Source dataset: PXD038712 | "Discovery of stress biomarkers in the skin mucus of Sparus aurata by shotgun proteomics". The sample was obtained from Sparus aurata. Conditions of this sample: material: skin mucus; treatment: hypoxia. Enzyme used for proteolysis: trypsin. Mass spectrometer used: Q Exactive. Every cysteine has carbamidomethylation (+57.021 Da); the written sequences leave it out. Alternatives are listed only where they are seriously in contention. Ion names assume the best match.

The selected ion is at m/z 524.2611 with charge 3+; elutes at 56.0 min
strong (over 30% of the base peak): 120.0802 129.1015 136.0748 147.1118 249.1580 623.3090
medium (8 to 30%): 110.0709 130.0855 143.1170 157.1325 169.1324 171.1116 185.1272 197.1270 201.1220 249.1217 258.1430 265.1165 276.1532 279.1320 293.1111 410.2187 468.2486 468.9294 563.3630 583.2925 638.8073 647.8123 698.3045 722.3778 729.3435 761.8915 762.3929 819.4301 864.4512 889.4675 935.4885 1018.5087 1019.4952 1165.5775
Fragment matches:
147.1118  y1 +K
276.1532  y2 +E
889.4675  y7
1018.5087  y8 +E
1165.5775  y9 +F
583.2925  y9^2
647.8123  y10^2 +E
729.3435  y11^2 +Y
129.1015  y1-18
130.0855  y1-17
258.1430  y2-18
638.8073  y10-18^2
249.1580  a2
265.1165  int YE-28
293.1111  int YE
120.0802  immonium F
136.0748  immonium Y
Candidate peptides: {"IYEFENTRIEEK": "99%"}
PTMs: none; Formula: C70H107N17O24; Calculated monoisotopic mass: 1569.7675 Da; Error: -3.8 ppm; Cleavages seen: 7 of 11; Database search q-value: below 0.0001; From protein: Envoplakin-like (LOC115575925, A0A671TZM8); Order taken from the database: N6-E10